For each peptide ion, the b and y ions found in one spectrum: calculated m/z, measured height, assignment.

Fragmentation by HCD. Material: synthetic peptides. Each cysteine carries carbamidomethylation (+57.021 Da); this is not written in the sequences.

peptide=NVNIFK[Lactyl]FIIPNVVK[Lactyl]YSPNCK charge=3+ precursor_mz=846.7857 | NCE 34
147.113[20] y1,
214.119[100] b2,
328.162[88] b3,
394.719[21] b6++,
441.246[54] b4,
588.314[41] b5,
788.430[72] b6,
935.499[96] b7,
1048.583[82] b8,
1161.667[25] b9

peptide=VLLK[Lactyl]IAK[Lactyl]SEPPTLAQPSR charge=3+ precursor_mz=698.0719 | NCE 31
175.119[36] y1,
213.160[12] b2,
326.244[2] b3,
359.204[22] y3,
386.719[4] y7++,
435.246[29] y8++,
483.772[100] y9++,
487.262[4] y4,
526.360[20] b4,
558.299[16] y5,
612.366[6] b10++,
639.444[4] b5,
671.383[4] y6,
710.481[11] b6,
772.431[14] y7,
869.484[35] y8,
910.597[5] b7,
966.537[41] y9,
997.629[3] b8,
1095.579[1] y10,
1182.611[4] y11

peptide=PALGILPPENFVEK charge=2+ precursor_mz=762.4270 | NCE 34
147.113[17] y1,
169.097[31] b2,
282.181[14] b3,
339.203[43] b4,
452.287[22] b5,
565.371[8] b6,
636.335[3] y5,
678.382[3] y12++,
862.430[14] y7,
959.483[100] y8,
1072.567[16] y9,
1185.651[3] y10,
1242.673[8] y11,
1355.757[6] y12

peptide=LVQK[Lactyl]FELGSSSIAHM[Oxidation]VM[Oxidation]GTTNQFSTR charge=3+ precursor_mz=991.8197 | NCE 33
175.119[100] y1,
213.160[87] b2,
341.218[40] b3,
541.334[41] b4,
752.369[28] y6,
817.445[25] b6,
1011.485[39] y9,
1022.465[34] y19++

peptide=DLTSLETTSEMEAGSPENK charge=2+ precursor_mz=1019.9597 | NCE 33
147.113[4] y1,
229.118[40] b2,
261.156[33] y2,
330.166[23] b3,
417.198[11] b4,
487.251[100] y4,
530.282[8] b5,
574.283[12] y5,
631.305[28] y6,
659.325[5] b6,
702.342[33] y7,
831.384[16] y8,
962.425[26] y9,
1091.467[9] y10,
1178.499[30] y11,
1279.547[27] y12,
1380.595[34] y13,
1509.637[20] y14,
1622.721[7] y15,
1709.753[8] y16

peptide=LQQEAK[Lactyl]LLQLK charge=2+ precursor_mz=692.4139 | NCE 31
147.113[31] y1,
242.150[100] b2,
260.197[27] y2,
370.208[17] b3,
388.255[29] y3,
407.773[4] y6++,
443.292[4] y7++,
499.251[6] b4,
501.340[40] y4,
570.288[4] b5,
571.843[2] y9++,
614.424[33] y5,
770.404[3] b6,
814.540[20] y6,
883.488[8] b7,
885.577[26] y7,
996.572[6] b8,
1014.619[35] y8,
1142.678[62] y9,
1270.737[1] y10

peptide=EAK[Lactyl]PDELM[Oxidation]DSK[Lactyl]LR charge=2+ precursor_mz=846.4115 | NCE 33
175.119[15] y1,
201.087[2] b2,
288.203[8] y2,
401.203[70] b3,
488.319[6] y3,
575.351[29] y4,
646.314[42] y10++,
690.378[16] y5,
746.372[9] y11++,
837.413[21] y6,
950.498[13] y7,
1079.540[15] y8,
1194.567[15] y9,
1291.620[100] y10

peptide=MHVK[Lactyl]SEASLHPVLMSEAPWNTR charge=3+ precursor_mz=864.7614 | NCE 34
175.119[34] y1,
269.107[82] b2,
368.175[31] b3,
568.291[11] b4,
576.289[4] y4,
596.793[11] b10++,
655.323[6] b5,
673.342[19] y5,
694.853[5] b12++,
744.379[20] y6,
769.383[5] y13++,
784.366[13] b6,
855.403[15] b7,
873.421[6] y7,
942.435[11] b8,
960.453[31] y8,
960.471[31] b17++,
1012.997[8] y18++,
1055.519[14] b9,
1091.494[32] y9,
1113.055[13] y19++,
1162.589[10] y20++,
1204.578[36] y10,
1303.646[13] y11,
1400.699[100] y12

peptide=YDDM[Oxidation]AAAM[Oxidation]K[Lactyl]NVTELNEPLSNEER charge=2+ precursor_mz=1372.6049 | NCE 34
175.119[22] y1,
304.162[32] y2,
634.279[25] y5,
844.416[100] y7,
1087.501[36] y9,
1200.585[49] y10,
1430.676[63] y12